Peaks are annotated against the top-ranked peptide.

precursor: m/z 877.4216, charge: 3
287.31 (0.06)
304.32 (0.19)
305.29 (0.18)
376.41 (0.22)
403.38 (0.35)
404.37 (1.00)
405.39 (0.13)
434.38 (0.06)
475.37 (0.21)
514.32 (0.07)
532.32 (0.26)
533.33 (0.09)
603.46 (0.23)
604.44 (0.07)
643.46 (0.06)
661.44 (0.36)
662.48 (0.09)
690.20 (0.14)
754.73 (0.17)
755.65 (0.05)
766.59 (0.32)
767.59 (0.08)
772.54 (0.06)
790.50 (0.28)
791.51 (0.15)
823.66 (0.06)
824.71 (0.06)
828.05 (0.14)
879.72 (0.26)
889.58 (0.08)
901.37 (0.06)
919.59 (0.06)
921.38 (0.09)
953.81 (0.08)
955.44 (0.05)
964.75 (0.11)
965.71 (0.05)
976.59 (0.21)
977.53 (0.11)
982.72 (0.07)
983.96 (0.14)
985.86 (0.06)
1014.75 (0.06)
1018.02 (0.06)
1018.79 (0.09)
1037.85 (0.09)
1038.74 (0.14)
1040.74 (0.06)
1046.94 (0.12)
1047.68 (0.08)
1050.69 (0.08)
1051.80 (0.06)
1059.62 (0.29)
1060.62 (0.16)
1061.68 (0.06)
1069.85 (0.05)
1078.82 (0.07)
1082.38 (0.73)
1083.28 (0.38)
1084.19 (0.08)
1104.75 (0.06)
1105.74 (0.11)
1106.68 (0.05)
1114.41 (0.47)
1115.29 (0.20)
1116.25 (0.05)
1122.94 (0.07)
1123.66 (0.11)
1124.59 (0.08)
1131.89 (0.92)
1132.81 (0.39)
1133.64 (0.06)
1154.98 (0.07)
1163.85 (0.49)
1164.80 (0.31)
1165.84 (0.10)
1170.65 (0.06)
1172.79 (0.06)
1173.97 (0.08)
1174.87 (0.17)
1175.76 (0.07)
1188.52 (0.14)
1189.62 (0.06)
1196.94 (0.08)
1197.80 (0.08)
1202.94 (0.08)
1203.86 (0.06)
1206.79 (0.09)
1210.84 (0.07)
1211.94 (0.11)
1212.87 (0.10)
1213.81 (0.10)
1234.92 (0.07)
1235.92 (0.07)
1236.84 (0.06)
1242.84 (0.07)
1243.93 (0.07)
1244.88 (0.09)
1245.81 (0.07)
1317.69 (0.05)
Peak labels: [(304.32, "y2"), (376.41, "a1"), (403.38, "y3"), (404.37, "b1"), (405.39, "b1 iso1"), (475.37, "b2"), (532.32, "y4"), (533.33, "y4 iso1"), (603.46, "b3"), (604.44, "b3 iso1"), (643.46, "y5-18"), (661.44, "y5"), (662.48, "y5 iso1"), (690.20, "b9^2"), (754.73, "b10^2"), (766.59, "b4"), (767.59, "b4 iso1"), (772.54, "y6-18"), (790.50, "y6"), (791.51, "y6 iso1"), (828.05, "b11^2"), (919.59, "y7"), (921.38, "b13^2"), (964.75, "b6"), (965.71, "b6 iso1"), (976.59, "y8"), (977.53, "y8 iso1"), (1014.75, "y16^2"), (1078.82, "y17^2"), (1114.41, "y18^2"), (1123.66, "y9"), (1124.59, "y9 iso1")]
Best match: (itraq8)-VAQYVVREEEM(ox)GEEEEVER
Probability correct: 99%
Mods: an iTRAQ 8-plex tag on the N-terminus and oxidation on M11; Monoisotopic mass: 2629.2484 Da; Error: -2.1 ppm; Intensity explained: 41%; Bond coverage: 14 of 18; Protein: Chromodomain-helicase-DNA-binding protein 4 (Chd4, E9PU01); Protein positions: 1282-1300; Measured neutral mass: 2629.243 Da; Residues whose order the peaks leave open: R7-E9, E18-R19

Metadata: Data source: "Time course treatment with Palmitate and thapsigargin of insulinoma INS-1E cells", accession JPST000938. Organism(s): Rattus rattus. Sample details: material: INS-1E insulinoma cells; strain: INS-1E. Digestion enzyme: trypsin. Fragmentation: CID; instrument: LTQ Orbitrap Velos. Expect fragment mass errors of up to 0.5 m/z.